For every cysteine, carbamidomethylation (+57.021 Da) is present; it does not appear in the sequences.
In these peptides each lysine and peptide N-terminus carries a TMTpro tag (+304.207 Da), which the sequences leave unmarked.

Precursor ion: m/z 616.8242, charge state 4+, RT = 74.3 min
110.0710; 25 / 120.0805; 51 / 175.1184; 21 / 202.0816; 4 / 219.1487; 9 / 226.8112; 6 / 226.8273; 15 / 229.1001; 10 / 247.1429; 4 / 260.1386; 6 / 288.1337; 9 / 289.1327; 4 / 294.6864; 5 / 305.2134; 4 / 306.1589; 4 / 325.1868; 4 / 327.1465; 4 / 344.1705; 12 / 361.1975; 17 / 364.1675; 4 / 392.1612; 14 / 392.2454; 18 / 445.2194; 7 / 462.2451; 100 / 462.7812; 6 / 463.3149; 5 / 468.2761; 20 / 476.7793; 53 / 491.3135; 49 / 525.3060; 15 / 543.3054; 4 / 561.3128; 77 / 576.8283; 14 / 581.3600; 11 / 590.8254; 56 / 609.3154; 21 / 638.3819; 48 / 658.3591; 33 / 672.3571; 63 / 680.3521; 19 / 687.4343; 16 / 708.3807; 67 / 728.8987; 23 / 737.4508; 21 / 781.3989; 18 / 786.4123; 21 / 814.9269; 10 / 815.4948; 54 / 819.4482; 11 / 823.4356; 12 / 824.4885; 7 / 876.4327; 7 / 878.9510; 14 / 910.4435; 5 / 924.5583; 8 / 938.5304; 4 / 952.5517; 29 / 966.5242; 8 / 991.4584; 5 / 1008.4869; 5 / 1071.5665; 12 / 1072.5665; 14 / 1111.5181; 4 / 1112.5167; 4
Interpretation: SVPVQHPMYIDGQFVTWR
Reliability: 0.99
Other candidates: none
Molecular formula: C108[13C]7H171N27[15N]2O29S; Calculated mass: 2463.2694 Da; Precursor error: -0.7 ppm; Bond coverage: 16 of 17
Matched peaks:
110.0710; 25 [Imm-H] / 120.0805; 51 [Imm-F] / 175.1184; 21 [y1] / 202.0816; 4 [n/a] / 219.1487; 9 [internal FV-CO] / 226.8112; 6 [n/a] / 226.8273; 15 [n/a] / 229.1001; 10 [internal PM] / 247.1429; 4 [internal FV] / 260.1386; 6 [internal TW-CO] / 288.1337; 9 [internal TW] / 289.1327; 4 [n/a] / 294.6864; 5 [n/a] / 305.2134; 4 [cleaved tag] / 306.1589; 4 [n/a] / 325.1868; 4 [internal PVQ] / 327.1465; 4 [n/a] / 344.1705; 12 [y2-NH3] / 361.1975; 17 [y2] / 364.1675; 4 [n/a] / 392.1612; 14 [internal PMY] / 392.2454; 18 [b1] / 445.2194; 7 [y3-NH3] / 462.2451; 100 [y3] / 462.7812; 6 [n/a] / 463.3149; 5 [a2] / 468.2761; 20 [n/a] / 476.7793; 53 [b6^2] / 491.3135; 49 [b2] / 525.3060; 15 [b7^2] / 543.3054; 4 [y4-H2O] / 561.3128; 77 [y4] / 576.8283; 14 [n/a] / 581.3600; 11 [n/a] / 590.8254; 56 [b8^2] / 609.3154; 21 [n/a] / 638.3819; 48 [n/a] / 658.3591; 33 [n/a] / 672.3571; 63 [b9^2] / 680.3521; 19 [n/a] / 687.4343; 16 [b4] / 708.3807; 67 [y5] / 728.8987; 23 [b10^2] / 737.4508; 21 [n/a] / 781.3989; 18 [n/a] / 786.4123; 21 [b11^2] / 814.9269; 10 [b12^2] / 815.4948; 54 [b5] / 819.4482; 11 [n/a] / 823.4356; 12 [n/a] / 824.4885; 7 [n/a] / 876.4327; 7 [y7-NH3] / 878.9510; 14 [b13^2] / 910.4435; 5 [n/a] / 924.5583; 8 [a6] / 938.5304; 4 [n/a] / 952.5517; 29 [b6] / 966.5242; 8 [n/a] / 991.4584; 5 [y8-NH3] / 1008.4869; 5 [y8] / 1071.5665; 12 [n/a] / 1072.5665; 14 [n/a] / 1111.5181; 4 [n/a] / 1112.5167; 4 [n/a]
Another precursor seems to contribute: YIGVSNETAFGVMR [z=3] - y2 306.16, b2 581.36, y5 609.32, b3 638.38, y6 680.35, b4 737.45, y7 781.40, y8 910.44, b6 938.53, y10 1111.52

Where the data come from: For digestion, trypsin was used. The mass spectrometer was Orbitrap Fusion Lumos.